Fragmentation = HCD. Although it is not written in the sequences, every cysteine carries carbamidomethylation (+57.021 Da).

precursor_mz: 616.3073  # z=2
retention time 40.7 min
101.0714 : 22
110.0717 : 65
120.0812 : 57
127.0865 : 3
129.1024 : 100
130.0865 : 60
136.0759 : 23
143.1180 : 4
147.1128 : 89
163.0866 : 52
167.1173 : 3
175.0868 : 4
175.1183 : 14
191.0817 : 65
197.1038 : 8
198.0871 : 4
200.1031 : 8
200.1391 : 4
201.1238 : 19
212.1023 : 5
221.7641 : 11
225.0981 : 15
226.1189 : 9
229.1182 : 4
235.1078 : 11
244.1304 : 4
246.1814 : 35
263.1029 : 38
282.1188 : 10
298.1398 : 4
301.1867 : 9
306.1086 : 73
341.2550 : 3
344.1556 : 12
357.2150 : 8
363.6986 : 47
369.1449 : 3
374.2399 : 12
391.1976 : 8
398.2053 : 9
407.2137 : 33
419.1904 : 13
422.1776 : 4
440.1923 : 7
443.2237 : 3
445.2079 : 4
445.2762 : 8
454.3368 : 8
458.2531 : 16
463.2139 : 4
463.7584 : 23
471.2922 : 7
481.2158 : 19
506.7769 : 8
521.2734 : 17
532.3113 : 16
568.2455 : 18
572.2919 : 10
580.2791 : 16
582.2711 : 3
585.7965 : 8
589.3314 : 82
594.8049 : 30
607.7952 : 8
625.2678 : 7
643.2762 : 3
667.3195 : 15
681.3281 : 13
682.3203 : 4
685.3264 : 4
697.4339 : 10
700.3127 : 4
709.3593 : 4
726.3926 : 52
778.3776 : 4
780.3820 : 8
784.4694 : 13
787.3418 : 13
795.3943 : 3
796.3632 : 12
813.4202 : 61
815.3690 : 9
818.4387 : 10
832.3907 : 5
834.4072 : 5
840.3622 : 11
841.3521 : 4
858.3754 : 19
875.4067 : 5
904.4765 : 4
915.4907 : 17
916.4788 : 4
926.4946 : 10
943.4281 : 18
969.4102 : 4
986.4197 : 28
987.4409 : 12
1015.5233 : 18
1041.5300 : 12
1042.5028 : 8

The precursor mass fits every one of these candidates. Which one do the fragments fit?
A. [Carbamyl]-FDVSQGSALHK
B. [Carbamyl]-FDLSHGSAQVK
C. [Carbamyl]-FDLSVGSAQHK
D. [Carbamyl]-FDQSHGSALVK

Choice B ([Carbamyl]-FDLSHGSAQVK).

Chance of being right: 99%
Annotation: 147.11: y1, 246.18: y2, 374.24: y3, 445.28: y4, 532.31: y5, 589.33: y6, 726.39: y7, 363.70: y7++, 813.42: y8, 407.21: y8++, 926.49: y9, 463.76: y9++, 1041.53: y10, 521.27: y10++, 191.08: b1, 306.11: b2, 419.19: b3, 643.28: b5, 700.31: b6, 787.34: b7, 858.38: b8, 986.42: b9, 129.10: y1-H2O, 130.09: y1-NH3, 357.22: y3-NH3, 709.36: y7-NH3, 398.21: y8-H2O++, 625.27: b5-H2O, 840.36: b8-H2O, 969.41: b9-NH3, 163.09: a1, 391.20: a3, 607.80: p-NH3++, 197.10: int. SH-CO, 200.10: int. AQ, 201.12: int. LS, 225.10: int. SH, 229.12: int. DL, 282.12: int. SHG, 344.16: int. GSAQ, 101.07: immonium Q, 110.07: immonium H, 120.08: immonium F